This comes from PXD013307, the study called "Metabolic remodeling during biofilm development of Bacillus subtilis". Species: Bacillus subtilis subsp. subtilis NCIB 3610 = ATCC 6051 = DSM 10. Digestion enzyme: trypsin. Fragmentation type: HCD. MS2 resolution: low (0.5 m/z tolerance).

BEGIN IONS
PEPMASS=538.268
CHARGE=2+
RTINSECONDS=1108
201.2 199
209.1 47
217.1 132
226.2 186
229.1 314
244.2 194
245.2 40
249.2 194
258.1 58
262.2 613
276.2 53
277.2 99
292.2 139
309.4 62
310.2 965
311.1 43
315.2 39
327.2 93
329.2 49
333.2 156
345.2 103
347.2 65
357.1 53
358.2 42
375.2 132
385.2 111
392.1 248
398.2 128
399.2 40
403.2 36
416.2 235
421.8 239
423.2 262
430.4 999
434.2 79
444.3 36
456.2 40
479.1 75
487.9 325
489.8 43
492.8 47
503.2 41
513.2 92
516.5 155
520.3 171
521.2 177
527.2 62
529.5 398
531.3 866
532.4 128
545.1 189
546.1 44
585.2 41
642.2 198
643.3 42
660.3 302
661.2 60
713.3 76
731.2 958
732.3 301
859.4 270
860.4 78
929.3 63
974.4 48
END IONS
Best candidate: TDKAEPTGEK (99%)
Calculated mass: 1074.5193 Da | Intensity explained: 56% | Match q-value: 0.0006 | Species: Bacillus subtilis
Fragment matches:
430.4	y8++
731.2	y7
531.3	y5
529.5	parent-H2O++
487.9	y9++
660.3	y6
732.3	y7 13C
859.4	y8
416.2	b4
642.2	b6
545.1	b5
333.2	y3
217.1	b2
398.2	b4-H2O
532.4	y5 13C
345.2	b3
327.2	b3-H2O
513.2	y5-H2O
434.2	y4
860.4	y8 13C
713.3	y7-H2O
929.3	b9
527.2	b5-H2O
661.2	y6 13C
258.1	y2-H2O
276.2	y2
974.4	y9
546.1	b5 13C
315.2	y3-H2O